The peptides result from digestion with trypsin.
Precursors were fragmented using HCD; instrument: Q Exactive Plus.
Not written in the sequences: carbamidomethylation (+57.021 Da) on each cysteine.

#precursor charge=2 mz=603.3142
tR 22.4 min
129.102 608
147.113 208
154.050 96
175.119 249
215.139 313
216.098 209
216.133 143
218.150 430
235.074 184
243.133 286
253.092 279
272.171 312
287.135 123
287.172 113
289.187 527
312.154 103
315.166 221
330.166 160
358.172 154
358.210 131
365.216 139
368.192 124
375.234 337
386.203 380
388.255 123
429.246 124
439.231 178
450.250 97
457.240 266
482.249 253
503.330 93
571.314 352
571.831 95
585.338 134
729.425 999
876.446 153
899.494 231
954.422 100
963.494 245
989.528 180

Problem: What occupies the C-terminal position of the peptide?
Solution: It is arginine (R).

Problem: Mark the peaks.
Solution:
175.119	y1 +R
503.330	y4 +SIK
729.425	y6 +PE
365.216	y6++
963.494	y8 +SM(+15.99)
482.249	y8++
243.133	b2 +LE
330.166	b3 +S
899.494	y8-CH4SO
450.250	y8-CH4SO++
312.154	b3-H2O
215.139	a2
571.314	p-CH4SO++

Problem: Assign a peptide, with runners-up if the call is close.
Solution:
1) LESM(+15.99)PESIKR: 0.99

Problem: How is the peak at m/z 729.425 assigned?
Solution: m/z 729.425 is due to y6, that is, the last 6 residues (PESIKR), charge 1+.

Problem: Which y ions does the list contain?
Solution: y1, y4, y6 and y8.

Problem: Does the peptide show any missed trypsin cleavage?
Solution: 1 skipped, after K9.

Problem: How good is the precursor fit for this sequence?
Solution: The error is +1.4 ppm relative to the theoretical m/z of 603.3134.